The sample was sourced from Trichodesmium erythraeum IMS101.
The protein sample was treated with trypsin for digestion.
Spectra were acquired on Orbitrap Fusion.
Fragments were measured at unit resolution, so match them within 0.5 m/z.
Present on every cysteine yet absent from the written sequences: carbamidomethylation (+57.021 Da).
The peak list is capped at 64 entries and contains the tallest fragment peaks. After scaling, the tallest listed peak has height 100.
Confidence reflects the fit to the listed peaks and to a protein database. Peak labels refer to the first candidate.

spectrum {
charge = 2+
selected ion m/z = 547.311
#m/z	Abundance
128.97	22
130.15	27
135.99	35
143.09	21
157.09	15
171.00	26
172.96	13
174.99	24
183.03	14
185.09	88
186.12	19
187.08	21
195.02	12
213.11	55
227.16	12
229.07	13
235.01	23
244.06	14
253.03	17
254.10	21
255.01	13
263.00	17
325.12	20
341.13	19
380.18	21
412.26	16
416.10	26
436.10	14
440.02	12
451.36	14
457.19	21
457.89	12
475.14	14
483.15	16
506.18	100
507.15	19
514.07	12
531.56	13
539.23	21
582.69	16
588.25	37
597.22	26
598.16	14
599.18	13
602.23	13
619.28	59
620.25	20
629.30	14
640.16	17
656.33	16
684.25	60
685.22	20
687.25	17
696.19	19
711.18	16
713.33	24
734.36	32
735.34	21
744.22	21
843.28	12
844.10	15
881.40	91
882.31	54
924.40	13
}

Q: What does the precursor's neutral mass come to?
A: 1092.607 Da, calculated as (m/z − 1.00728) × 2.

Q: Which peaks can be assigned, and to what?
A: a2 185.09, b2-H2O 195.02, b2 213.11, y2-H2O 235.01, y2 253.03, b4-H2O 457.19, b4 475.14, y4 506.18, y4 isotope 507.15, b5 588.25, y5 619.28, y5 isotope 620.25, y6 734.36, y7 881.40, y7 isotope 882.31

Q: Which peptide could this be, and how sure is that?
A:
1) LVFDLPRPH [98%]